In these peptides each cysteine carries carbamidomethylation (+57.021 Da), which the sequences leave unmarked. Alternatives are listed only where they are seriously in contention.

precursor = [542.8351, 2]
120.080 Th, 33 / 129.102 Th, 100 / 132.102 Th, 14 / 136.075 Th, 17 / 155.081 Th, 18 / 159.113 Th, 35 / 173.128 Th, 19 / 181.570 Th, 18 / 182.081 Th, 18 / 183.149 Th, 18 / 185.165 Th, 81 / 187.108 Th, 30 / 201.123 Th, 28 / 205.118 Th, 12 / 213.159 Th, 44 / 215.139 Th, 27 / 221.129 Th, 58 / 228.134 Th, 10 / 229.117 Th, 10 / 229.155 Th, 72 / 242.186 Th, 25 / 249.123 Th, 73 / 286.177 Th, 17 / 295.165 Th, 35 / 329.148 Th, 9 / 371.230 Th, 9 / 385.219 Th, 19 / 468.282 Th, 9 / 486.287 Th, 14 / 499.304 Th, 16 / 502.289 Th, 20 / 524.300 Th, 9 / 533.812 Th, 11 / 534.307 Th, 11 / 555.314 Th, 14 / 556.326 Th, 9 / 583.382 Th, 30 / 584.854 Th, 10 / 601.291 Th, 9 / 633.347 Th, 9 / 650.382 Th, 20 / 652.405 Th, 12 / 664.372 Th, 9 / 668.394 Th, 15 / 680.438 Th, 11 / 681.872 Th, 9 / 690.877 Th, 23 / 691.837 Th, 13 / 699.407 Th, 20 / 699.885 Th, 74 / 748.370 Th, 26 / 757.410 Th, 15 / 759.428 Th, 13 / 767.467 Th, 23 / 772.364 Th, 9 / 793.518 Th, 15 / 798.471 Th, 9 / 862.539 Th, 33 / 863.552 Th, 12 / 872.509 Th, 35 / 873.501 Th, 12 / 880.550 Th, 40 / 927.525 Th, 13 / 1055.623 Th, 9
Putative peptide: IVLKEPISVS [secure, 99%]
Modifications: none | Molecular formula: C50H89N11O15 | Calculated mass: 1083.6540 Da | Error: +1.6 ppm | Matched intensity: 27% | Bonds covered: 7 of 9 | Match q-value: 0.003 | Neutral mass: 1083.656 Da | Termini: one end was not made by the enzyme | Stretches of unproven order: K4-E5, V9-S10
What each peak is: a2 at 185.165; y2-H2O at 187.108; y2 at 205.118; b2 at 213.159; LKE internal at 371.230; LKEP internal at 468.282; y9²⁺ at 486.287; y5 at 502.289; b5 at 583.382; b6 at 680.438; y7 at 759.428; b7 at 793.518; b8-H2O at 862.539; y8 at 872.509; b8 at 880.550

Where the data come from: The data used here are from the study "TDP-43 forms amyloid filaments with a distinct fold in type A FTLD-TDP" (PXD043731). The sample under study is from Homo sapiens. Proteins were subjected to digestion with chymotrypsin. Which instrument and fragmentation? Orbitrap Eclipse and HCD.